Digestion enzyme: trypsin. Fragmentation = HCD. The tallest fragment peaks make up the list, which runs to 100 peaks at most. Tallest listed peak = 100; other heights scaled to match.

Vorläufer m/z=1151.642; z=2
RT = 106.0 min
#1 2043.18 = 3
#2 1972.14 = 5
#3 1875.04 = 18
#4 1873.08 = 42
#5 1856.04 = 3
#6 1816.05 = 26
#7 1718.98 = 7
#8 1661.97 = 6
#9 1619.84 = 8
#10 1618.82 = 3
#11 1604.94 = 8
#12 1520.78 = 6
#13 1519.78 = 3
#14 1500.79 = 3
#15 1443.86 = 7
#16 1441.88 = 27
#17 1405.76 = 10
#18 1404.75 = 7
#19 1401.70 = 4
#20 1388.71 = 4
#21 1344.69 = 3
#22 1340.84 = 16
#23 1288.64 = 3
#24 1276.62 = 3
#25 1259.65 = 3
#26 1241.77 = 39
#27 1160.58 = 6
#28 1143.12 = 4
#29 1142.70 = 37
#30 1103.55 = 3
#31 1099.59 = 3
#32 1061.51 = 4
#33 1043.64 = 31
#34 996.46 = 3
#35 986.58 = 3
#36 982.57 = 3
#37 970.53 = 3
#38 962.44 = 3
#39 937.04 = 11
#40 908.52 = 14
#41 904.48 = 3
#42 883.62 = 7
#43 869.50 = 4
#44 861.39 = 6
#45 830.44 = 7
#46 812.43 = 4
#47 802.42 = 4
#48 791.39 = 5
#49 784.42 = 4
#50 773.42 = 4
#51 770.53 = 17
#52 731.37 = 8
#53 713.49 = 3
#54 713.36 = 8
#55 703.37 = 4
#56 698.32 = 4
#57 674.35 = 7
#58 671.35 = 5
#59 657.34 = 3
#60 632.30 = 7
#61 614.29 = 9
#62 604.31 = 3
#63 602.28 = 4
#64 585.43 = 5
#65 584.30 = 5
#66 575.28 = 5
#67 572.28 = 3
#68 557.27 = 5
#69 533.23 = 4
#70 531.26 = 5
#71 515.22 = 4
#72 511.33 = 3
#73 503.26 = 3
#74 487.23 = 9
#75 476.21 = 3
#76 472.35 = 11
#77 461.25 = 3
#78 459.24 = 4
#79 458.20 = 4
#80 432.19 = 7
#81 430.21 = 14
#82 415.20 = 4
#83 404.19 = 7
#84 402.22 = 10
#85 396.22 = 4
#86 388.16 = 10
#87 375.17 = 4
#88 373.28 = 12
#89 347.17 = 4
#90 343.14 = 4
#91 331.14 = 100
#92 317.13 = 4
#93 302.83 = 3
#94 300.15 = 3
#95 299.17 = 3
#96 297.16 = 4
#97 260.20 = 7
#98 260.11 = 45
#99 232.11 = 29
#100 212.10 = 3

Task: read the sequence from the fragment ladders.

The precursor appears at m/z 1151.642 with charge 2+; its neutral mass is 2301.269 Da.

Here is the y series, read from the C-terminus and starting from water plus a proton (19.018):
y2 260.20: +241.18 = possibly K + L/I
y3 373.28: +113.08 = L/I
y4 472.35: +99.07 = V
y5 585.43: +113.08 = L/I
y6 713.49: +128.06 = Q
y7 770.53: +57.04 = G
y9 1043.64: +273.11 = possibly C(+57.02) + L/I, or S + W
y10 1142.70: +99.06 = V
y11 1241.77: +99.07 = V
y12 1340.84: +99.07 = V
y13 1441.88: +101.04 = T
y14 1604.94: +163.06 = Y
y15 1661.97: +57.03 = G
y16 1718.98: +57.01 = G
Intact peptide (MH+) less the final y ion: 583.30 = a stretch of undetermined residues

b ions read from the N-terminal end; the starting point is a proton (1.007):
b2 260.11: +259.10 = possibly C(+57.02) + V, or M + Q
b3 331.14: +71.03 = A
b4 430.21: +99.07 = V
b5 487.23: +57.02 = G
b6 584.30: +97.07 = P
b(n) 698.32: +114.02 = a stretch of undetermined residues
b(n) 861.39: +163.07 = Y
b(n) 962.44: +101.05 = T
b(n) 1061.51: +99.07 = V
b(n) 1160.58: +99.07 = V
b(n) 1259.65: +99.07 = V

From these steps alone: <259.10>AVGPGGYTVVV<273.11>GQLVL<241.18>. Mass does not tell L from I, so L stands for either.

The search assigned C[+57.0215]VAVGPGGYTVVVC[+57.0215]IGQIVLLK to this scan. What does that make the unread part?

- C[+57.0215]V: calculated 259.099, observed 259.10
- C[+57.0215]I: calculated 273.115, observed 273.11
- LK: calculated 241.179, observed 241.18
The whole peptide comes to 2301.259 Da, against 2301.269 measured.

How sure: 99%
What each peak is:
212.10,int GPG
232.11,a2
260.11,b2
260.20,y2
299.17,int IGQ
331.14,b3
373.28,y3
375.17,int PGGY
402.22,a4
430.21,b4
459.24,a5
472.35,y4
476.21,int PGGYT
487.23,b5
575.28,int PGGYTV
584.30,b6
585.43,y5
698.32,b8
713.49,y6
770.53,y7
861.39,b9
908.52,y17 2+
937.04,y18 2+
962.44,b10
986.58,y19 2+
1043.64,y9
1061.51,b11
1142.70,y10
1143.12,precursor-NH3 2+
1160.58,b12
1241.77,y11
1259.65,b13
1340.84,y12
1441.88,y13
1604.94,y14
1661.97,y15
1718.98,y16
1816.05,y17
1856.04,y18-NH3
1873.08,y18
1972.14,y19
2043.18,y20